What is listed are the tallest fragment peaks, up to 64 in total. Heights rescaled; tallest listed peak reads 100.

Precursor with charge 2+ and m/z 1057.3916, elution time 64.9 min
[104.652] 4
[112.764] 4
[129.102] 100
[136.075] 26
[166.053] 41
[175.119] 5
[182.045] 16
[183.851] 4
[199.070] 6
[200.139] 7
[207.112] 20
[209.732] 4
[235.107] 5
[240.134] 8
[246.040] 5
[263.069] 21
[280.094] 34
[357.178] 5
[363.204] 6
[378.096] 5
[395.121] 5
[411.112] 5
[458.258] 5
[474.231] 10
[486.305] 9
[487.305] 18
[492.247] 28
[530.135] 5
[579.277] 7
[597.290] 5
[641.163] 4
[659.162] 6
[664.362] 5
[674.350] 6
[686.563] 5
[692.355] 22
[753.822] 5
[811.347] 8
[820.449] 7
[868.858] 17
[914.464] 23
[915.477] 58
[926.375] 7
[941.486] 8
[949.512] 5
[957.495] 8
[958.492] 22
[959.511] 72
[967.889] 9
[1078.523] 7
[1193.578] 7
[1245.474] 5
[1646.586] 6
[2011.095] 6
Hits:
- YAKESLKEEDES[+79.9663]DDDNM[+15.9949]: firm
PTMs: phosphorylation on S12 and oxidation on M17; Monoisotopic mass: 2112.7719 Da; Precursor mass error: -1.5 ppm; Intensity explained: 41%; Bond coverage: 12 of 16; Protein's organism: Homo sapiens; Precursor neutral mass: 2112.769 Da
Marked peaks: y1 +M[+15.9949] 166.053, y2 +N 280.094, y3 +D 395.121, b2 +YA 235.107, b3 +K 363.204, b4 +E 492.247, b5 +S 579.277, b6 +L 692.355, b7 +K 820.449, b8 +E 949.512, b9 +E 1078.523, b10 +D 1193.578, b10(2+) 597.290, y2-17 263.069, y3-17 378.096, b4-18 474.231, b6-18 674.350, b13-98(2+) 753.822, b14-98(2+) 811.347, b15-98(2+) 868.858, a2 207.112, a6 664.362, KESL internal 458.258, immonium Y 136.075

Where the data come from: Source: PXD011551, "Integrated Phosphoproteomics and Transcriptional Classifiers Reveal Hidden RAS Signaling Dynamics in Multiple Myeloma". The material is from Homo sapiens. Digestion of the proteins employed trypsin. MS instrument: Q Exactive Plus | fragmentation: HCD.